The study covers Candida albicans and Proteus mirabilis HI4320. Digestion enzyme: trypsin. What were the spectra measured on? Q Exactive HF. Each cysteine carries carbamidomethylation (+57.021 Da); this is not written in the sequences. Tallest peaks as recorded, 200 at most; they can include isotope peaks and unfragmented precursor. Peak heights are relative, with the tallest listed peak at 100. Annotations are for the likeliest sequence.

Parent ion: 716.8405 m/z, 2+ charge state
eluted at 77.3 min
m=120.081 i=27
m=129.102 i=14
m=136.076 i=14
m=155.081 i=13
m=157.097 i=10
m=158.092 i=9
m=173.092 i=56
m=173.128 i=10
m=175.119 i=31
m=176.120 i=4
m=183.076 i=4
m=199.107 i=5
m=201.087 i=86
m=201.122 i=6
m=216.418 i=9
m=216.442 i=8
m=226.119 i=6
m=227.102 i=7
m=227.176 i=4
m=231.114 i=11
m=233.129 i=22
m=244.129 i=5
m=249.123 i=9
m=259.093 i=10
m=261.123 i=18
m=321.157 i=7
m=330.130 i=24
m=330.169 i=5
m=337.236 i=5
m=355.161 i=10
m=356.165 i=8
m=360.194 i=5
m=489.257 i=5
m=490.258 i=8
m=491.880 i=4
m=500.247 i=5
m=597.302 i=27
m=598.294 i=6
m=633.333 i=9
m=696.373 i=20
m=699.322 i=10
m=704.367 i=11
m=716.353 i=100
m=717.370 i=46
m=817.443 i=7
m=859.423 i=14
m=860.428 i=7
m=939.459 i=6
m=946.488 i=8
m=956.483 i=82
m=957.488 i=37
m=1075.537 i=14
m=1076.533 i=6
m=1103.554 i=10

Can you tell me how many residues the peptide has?
It contains 12 residues.

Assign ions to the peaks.
120.081 Imm-F; 129.102 int VG-CO; 136.076 Imm-Y; 157.097 int VG; 158.092 y1-NH3; 173.092 a2; 175.119 y1; 176.120 y1 isotope; 183.076 b2-H2O; 201.087 b2; 233.129 int PY-CO; 259.093 int EE; 261.123 int PY; 321.157 y2-NH3; 330.130 b3; 360.194 int PYV; 597.302 y5; 696.373 y6; 859.423 y7; 860.428 y7 isotope; 939.459 y8-NH3; 956.483 y8; 957.488 y8 isotope; 1103.554 y9

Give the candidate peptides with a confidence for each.
AEEFPYVGTTYR (confidence 0.99)

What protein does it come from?
Formate dehydrogenase-O, major subunit (fdoG, B4F0S4, Proteus mirabilis), residues 884 to 895.

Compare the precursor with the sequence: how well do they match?
Calc. m/z 716.8408, error -0.4 ppm.

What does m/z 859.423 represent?
It is y7 at m/z 859.423: the last 7 residues (YVGTTYR), charge 1+.

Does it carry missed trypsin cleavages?
The peptide contains none.